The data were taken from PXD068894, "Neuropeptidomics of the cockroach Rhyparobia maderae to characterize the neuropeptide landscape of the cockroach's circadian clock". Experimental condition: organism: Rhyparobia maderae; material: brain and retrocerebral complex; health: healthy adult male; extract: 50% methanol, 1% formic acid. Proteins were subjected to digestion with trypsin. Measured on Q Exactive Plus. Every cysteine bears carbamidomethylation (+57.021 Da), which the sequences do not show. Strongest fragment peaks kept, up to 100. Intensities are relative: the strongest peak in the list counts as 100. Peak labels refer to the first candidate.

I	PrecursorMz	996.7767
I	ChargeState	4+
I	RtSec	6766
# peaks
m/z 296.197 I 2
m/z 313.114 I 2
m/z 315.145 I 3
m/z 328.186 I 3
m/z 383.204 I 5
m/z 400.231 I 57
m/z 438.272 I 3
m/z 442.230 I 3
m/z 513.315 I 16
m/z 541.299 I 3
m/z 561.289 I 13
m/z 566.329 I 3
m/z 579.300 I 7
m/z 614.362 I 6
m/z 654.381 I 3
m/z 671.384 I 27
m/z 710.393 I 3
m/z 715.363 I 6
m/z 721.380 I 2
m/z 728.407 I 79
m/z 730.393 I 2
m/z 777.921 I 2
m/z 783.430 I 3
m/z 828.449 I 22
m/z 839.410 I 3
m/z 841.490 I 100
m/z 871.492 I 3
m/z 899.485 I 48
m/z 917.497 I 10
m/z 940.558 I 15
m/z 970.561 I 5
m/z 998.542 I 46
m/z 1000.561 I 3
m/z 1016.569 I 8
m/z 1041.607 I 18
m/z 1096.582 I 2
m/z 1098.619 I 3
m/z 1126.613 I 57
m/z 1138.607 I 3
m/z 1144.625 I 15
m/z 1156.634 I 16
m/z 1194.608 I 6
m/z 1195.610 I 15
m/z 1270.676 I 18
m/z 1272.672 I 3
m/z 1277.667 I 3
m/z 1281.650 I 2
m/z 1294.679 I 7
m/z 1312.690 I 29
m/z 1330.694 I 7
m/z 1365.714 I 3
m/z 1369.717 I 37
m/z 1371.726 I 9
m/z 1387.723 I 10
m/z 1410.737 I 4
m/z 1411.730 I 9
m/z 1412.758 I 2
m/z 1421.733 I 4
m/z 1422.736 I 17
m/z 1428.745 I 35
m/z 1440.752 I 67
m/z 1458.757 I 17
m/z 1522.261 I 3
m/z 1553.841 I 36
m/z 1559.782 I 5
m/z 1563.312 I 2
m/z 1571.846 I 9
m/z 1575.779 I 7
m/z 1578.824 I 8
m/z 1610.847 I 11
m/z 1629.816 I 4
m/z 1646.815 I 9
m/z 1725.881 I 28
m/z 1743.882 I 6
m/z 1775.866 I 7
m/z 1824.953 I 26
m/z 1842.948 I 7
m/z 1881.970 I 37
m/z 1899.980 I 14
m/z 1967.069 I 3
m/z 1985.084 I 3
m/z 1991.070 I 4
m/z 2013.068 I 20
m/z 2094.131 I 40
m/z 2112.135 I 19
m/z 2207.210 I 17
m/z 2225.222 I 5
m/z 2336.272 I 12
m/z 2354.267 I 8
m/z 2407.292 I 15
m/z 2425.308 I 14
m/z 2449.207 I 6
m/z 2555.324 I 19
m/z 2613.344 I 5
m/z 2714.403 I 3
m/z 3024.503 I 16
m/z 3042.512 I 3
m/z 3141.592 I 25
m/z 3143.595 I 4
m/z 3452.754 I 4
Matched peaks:
mz,ion
400.231,y3
513.315,y4
614.362,y5
671.384,y6
728.407,y7
841.490,y8
940.558,y9
1041.607,y10
1156.634,y11
1270.676,y12
1371.726,y13
1428.745,y14
1559.782,y15
579.300,b5
917.497,b9
1016.569,b10
1144.625,b11
1330.694,b12
1387.723,b13
1458.757,b14
1571.846,b15
1743.882,b17
1842.948,b18
1899.980,b19
2013.068,b20
2112.135,b21
2225.222,b22
2354.267,b23
2425.308,b24
2613.344,b26
2714.403,b27
3143.595,b31
383.204,y3-17
710.393,y7-18
1410.737,y14-18
1411.730,y14-17
561.289,b5-18
715.363,b7-18
828.449,b8-18
899.485,b9-18
1126.613,b11-18
1312.690,b12-18
1369.717,b13-18
1440.752,b14-18
1553.841,b15-18
1610.847,b16-18
1725.881,b17-18
1824.953,b18-18
1881.970,b19-18
2094.131,b21-18
2207.210,b22-18
2336.272,b23-18
2407.292,b24-18
1985.084,a20
315.145,QW internal
438.272,PGLAV internal
566.329,PGLAVQ internal
Likeliest peptide: RHDGLPGLAVQWGAIGDVGIVLEAMGTNDTVIGGTLPQR (prob. 90%) or HRDGLPGLAVQWGAIGDVGIVLEAMGTNDTVIGGTLPQR (prob. 10%)
PTMs: none
Elemental formula: C174H283N51O54S
Calculated monoisotopic mass: 3983.0687 Da
Bond coverage: 28 of 38
Order taken from the database: R1-L5, P6-A9, G16-D17, P37-R39